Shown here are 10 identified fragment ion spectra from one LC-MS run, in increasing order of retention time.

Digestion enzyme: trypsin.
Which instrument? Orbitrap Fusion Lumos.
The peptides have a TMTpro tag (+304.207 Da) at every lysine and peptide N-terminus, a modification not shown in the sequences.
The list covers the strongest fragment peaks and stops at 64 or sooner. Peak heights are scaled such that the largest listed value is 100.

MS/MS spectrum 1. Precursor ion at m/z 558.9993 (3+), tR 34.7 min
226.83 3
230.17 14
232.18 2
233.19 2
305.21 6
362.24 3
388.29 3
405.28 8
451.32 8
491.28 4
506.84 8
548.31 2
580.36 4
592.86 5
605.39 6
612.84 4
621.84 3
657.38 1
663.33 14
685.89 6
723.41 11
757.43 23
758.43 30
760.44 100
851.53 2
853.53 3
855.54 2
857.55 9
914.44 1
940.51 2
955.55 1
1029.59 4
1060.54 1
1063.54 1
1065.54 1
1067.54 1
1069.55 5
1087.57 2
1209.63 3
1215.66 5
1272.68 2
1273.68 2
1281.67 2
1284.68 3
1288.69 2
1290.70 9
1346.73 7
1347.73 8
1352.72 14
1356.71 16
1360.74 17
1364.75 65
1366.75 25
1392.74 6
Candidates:
1. GEGDKEK - 0.90
Chemical formula: C54[13C]21H126N12[15N]6O23 | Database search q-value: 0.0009
Peak identities:
- 305.21: cleaved tag
- 362.24: b1
- 451.32: y1
- 491.28: b2
- 506.84: y3^2
- 580.36: y2
- 592.86: y5^2
- 612.84: b6^2
- 657.38: y6^2
- 663.33: b4

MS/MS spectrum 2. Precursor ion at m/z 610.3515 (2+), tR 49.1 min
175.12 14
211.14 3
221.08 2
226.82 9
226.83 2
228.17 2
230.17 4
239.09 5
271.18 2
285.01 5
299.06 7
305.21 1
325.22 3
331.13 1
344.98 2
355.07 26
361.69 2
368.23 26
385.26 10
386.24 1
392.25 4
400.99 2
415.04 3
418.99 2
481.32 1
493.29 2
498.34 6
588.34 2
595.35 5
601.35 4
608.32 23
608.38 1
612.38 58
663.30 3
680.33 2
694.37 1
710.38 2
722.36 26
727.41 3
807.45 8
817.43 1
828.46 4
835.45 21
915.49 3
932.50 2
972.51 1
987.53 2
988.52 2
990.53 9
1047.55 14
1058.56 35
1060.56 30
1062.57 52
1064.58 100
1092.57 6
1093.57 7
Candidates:
1. STDNLPLR - 0.99
Chemical formula: C46[13C]7H91N13[15N]2O17 | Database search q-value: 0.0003
Peak identities:
- 175.12: y1
- 271.18: y2-NH3
- 305.21: cleaved tag
- 331.13: internal-TDN
- 368.23: y3-NH3
- 385.26: y3
- 392.25: b1
- 481.32: y4-NH3
- 493.29: b2
- 498.34: y4
- 595.35: y5-NH3
- 601.35: precursor-H2O^2
- 608.32: b3
- 612.38: y5
- 694.37: a4
- 710.38: y6-NH3
- 722.36: b4
- 727.41: y6
- 807.45: a5
- 817.43: b5-H2O
- 828.46: y7
- 835.45: b5
- 932.50: b6

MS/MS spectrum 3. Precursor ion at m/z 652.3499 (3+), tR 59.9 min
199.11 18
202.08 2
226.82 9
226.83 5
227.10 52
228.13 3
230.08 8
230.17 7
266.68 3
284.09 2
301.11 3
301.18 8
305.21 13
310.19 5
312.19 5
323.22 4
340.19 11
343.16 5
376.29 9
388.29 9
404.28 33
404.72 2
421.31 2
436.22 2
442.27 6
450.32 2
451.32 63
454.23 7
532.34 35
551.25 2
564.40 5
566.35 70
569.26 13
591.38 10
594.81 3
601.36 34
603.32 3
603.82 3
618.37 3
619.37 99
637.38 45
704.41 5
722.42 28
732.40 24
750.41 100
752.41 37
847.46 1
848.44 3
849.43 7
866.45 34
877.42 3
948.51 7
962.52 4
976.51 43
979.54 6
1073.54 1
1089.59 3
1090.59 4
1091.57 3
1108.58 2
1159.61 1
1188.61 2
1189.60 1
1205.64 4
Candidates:
1. VQSMPEINDADK - 0.99
Chemical formula: C71[13C]14H141N17[15N]4O28S | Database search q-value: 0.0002
Peak identities:
- 199.11: internal-PE-CO
- 202.08: internal-ND-CO
- 227.10: internal-PE
- 228.13: internal-IN
- 230.08: internal-ND
- 301.11: internal-NDA
- 305.21: cleaved tag
- 310.19: y3-H2O^2
- 340.19: internal-PEI
- 343.16: internal-IND
- 376.29: a1
- 404.28: b1
- 451.32: y1
- 454.23: internal-PEIN
- 532.34: b2
- 566.35: y2
- 569.26: internal-PEIND
- 591.38: a3
- 594.81: y8-NH3^2
- 601.36: b3-H2O
- 603.32: y8^2
- 603.82: y8^2 13C
- 619.37: b3
- 637.38: y3
- 722.42: a4
- 732.40: b4-H2O
- 750.41: b4
- 752.41: y4
- 847.46: b5
- 848.44: y5-H2O
- 849.43: y5-NH3
- 866.45: y5
- 948.51: a6
- 962.52: y6-NH3
- 976.51: b6
- 979.54: y6
- 1089.59: b7
- 1090.59: b7 13C
- 1108.58: y7
- 1188.61: y8-NH3
- 1205.64: y8

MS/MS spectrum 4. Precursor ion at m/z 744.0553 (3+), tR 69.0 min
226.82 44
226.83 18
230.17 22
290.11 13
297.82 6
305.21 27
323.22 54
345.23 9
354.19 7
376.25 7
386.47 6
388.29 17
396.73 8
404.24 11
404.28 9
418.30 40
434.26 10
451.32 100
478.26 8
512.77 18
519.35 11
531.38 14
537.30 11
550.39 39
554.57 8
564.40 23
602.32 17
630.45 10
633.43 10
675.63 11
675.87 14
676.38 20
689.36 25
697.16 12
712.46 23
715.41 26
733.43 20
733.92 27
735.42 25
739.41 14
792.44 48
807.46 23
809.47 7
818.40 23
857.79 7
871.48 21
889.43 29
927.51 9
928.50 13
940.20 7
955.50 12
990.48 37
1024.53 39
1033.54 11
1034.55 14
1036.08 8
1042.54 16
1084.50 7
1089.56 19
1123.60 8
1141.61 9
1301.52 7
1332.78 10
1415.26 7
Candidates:
1. LTSEGYSVVTAESGAEGLR - 0.99
Chemical formula: C89[13C]7H157N23[15N]2O35 | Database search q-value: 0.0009
Peak identities:
- 305.21: cleaved tag
- 345.23: y3
- 418.30: b1
- 519.35: b2
- 602.32: y6
- 689.36: y7
- 735.42: b4
- 792.44: b5
- 818.40: y8
- 889.43: y9
- 927.51: a6
- 955.50: b6
- 990.48: y10
- 1024.53: b7-H2O
- 1042.54: b7
- 1089.56: y11
- 1123.60: b8-H2O
- 1141.61: b8

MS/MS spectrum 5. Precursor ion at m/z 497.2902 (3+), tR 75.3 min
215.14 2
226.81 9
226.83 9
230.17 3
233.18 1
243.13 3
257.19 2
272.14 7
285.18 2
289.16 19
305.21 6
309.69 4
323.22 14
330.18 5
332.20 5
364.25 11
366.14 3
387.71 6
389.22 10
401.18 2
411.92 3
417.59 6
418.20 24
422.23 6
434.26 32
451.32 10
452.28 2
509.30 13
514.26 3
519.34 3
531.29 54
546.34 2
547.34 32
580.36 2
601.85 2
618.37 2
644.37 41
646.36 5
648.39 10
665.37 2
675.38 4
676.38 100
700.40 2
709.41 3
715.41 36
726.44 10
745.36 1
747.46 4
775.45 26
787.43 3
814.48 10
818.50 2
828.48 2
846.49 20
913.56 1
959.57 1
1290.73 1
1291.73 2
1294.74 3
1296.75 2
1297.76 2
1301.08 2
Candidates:
1. ELEVALLENR - 0.99
Chemical formula: C59[13C]7H113N15[15N]2O21 | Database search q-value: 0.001
Peak identities:
- 215.14: internal-LE-CO
- 243.13: internal-LE
- 272.14: y2-NH3
- 289.16: y2
- 305.21: cleaved tag
- 401.18: y3-NH3
- 418.20: y3
- 434.26: b1
- 514.26: y4-NH3
- 519.34: a2
- 531.29: y4
- 547.34: b2
- 644.37: y5
- 648.39: a3
- 676.38: b3
- 715.41: y6
- 747.46: a4
- 775.45: b4
- 814.48: y7
- 828.48: b5-H2O
- 846.49: b5
- 959.57: b6

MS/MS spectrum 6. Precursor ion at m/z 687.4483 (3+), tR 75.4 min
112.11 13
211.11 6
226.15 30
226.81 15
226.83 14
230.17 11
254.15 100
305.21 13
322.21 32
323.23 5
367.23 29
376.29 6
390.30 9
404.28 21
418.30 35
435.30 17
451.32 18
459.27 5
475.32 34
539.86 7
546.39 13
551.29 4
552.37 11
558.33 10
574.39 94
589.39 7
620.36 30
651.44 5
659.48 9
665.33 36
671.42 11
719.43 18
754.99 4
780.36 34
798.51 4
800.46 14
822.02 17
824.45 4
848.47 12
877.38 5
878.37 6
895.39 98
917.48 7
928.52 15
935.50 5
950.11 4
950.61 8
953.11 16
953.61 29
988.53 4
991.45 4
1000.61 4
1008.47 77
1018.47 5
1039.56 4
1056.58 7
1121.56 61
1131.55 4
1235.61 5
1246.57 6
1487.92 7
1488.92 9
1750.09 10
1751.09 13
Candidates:
1. LPIKTTFVTK - 0.90
Chemical formula: C79[13C]21H169N15[15N]6O23 | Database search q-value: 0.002
Peak identities:
- 305.21: cleaved tag
- 390.30: a1
- 418.30: b1
- 451.32: y1
- 552.37: y2
- 651.44: y3
- 754.99: b8^2
- 798.51: y4
- 822.02: y9^2
- 1000.61: y6
Probable second peptide in the scan: LSDVESAQQEIVNVAR (3+), giving y4 459.27, y5 558.33, b3 620.36, y6 671.42, b4 719.43, b5 848.47, y8 928.52, b6 935.50, y9 1056.58

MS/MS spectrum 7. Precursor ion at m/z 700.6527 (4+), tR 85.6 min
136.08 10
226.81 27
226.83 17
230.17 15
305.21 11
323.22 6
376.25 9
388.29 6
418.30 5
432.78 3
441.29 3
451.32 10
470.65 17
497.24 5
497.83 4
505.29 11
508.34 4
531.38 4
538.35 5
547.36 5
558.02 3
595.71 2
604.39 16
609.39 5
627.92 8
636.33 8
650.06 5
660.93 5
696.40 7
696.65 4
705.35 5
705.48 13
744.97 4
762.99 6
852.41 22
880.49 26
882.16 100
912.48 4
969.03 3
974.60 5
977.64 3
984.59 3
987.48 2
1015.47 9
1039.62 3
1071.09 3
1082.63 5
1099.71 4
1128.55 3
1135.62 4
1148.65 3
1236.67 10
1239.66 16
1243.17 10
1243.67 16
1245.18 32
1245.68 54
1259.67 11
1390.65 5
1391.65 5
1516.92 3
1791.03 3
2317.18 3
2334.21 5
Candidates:
1. AEMSEYLFDKLGLSKR - 0.99
Chemical formula: C108[13C]21H210N24[15N]6O35S | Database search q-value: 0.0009
Peak identities:
- 136.08: imm. Y
- 305.21: cleaved tag
- 376.25: b1
- 432.78: y5^2
- 470.65: y7^3
- 505.29: b2
- 558.02: y9^3
- 595.71: y10^3
- 636.33: b3
- 650.06: y11^3
- 696.40: precursor-NH3^4
- 696.65: precursor-NH3^4 13C
- 705.35: b4-H2O
- 705.48: y7^2
- 762.99: y8^2
- 852.41: b5
- 974.60: y11^2
- 977.64: y6
- 987.48: a6
- 1015.47: b6
- 1082.63: y13^2
- 1128.55: b7
- 1390.65: b9
- 1391.65: b9 13C

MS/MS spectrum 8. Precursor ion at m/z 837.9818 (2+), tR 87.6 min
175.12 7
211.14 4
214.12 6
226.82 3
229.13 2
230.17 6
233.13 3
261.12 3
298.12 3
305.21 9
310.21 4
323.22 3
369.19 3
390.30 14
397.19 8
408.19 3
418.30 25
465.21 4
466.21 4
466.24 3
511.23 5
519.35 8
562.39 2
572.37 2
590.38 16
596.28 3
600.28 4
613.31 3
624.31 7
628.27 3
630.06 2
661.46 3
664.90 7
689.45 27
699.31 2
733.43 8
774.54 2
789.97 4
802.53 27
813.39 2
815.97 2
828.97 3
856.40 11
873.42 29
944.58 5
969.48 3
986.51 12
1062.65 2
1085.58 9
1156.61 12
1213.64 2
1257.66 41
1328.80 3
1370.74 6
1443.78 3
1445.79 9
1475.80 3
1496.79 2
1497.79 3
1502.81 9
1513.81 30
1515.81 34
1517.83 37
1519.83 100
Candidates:
1. ITAVIPYFGYAR - 0.99
Chemical formula: C75[13C]7H124N16[15N]2O19 | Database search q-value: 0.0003
Peak identities:
- 175.12: y1
- 211.14: internal-IP
- 229.13: y2-NH3
- 233.13: internal-PY-CO
- 261.12: internal-PY
- 305.21: cleaved tag
- 310.21: internal-VIP
- 390.30: a1
- 408.19: internal-PYF
- 418.30: b1
- 465.21: internal-PYFG
- 466.24: y4
- 519.35: b2
- 562.39: a3
- 572.37: b3-H2O
- 590.38: b3
- 596.28: y5-NH3
- 613.31: y5
- 628.27: internal-PYFGY
- 661.46: a4
- 689.45: b4
- 699.31: internal-PYFGYA
- 774.54: a5
- 802.53: b5
- 828.97: precursor-H2O^2
- 856.40: y7-NH3
- 873.42: y7
- 969.48: y8-NH3
- 986.51: y8
- 1062.65: b7
- 1085.58: y9
- 1156.61: y10
- 1257.66: y11

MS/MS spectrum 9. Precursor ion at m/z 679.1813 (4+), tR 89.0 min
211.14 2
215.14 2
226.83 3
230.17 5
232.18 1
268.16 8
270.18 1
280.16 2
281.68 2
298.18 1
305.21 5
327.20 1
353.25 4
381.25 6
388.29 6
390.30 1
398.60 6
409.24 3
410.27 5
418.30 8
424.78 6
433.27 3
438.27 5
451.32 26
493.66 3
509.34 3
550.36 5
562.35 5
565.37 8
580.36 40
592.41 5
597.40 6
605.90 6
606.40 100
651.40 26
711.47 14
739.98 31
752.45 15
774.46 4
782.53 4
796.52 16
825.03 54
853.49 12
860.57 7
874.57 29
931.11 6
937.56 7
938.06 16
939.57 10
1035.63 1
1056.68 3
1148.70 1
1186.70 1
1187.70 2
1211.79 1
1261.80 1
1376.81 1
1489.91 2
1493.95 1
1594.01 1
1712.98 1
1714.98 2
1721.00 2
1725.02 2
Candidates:
1. LFLTKPLGIGVLTTAEK - 0.99
Chemical formula: C109[13C]21H220N22[15N]6O32 | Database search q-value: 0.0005
Peak identities:
- 211.14: internal-PL
- 215.14: internal-LT
- 268.16: internal-PLG
- 270.18: internal-IGV
- 281.68: y2-H2O^2
- 305.21: cleaved tag
- 327.20: internal-GIGV
- 381.25: internal-PLGI
- 390.30: a1
- 418.30: b1
- 438.27: internal-PLGIG
- 451.32: y1
- 562.35: y2-H2O
- 565.37: b2
- 580.36: y2
- 597.40: b5-H2O^2
- 606.40: b5^2
- 651.40: y3
- 711.47: b7^2
- 739.98: b8^2
- 752.45: y4
- 796.52: b9^2
- 825.03: b10^2
- 853.49: y5
- 874.57: b11^2
- 931.11: b12^2
- 1148.70: y16^2
- 1211.79: b5

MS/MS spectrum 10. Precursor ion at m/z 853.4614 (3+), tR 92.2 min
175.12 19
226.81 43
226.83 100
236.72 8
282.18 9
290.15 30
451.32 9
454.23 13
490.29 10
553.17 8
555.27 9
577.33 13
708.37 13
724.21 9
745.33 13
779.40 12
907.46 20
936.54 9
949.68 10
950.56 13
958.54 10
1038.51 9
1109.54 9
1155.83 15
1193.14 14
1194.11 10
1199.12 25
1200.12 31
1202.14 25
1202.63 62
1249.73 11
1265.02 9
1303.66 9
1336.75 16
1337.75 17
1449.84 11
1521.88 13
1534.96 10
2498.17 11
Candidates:
1. GQSMAQMALSWLLKDDR - 0.99
Chemical formula: C99[13C]14H186N26[15N]4O32S2 | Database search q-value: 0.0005
Peak identities:
- 175.12: y1
- 290.15: y2
- 490.29: b2
- 577.33: b3
- 708.37: b4
- 779.40: b5
- 907.46: b6
- 950.56: y5
- 1038.51: b7
- 1109.54: b8
- 1249.73: y7
- 1336.75: y8
- 1337.75: y8 13C
- 1449.84: y9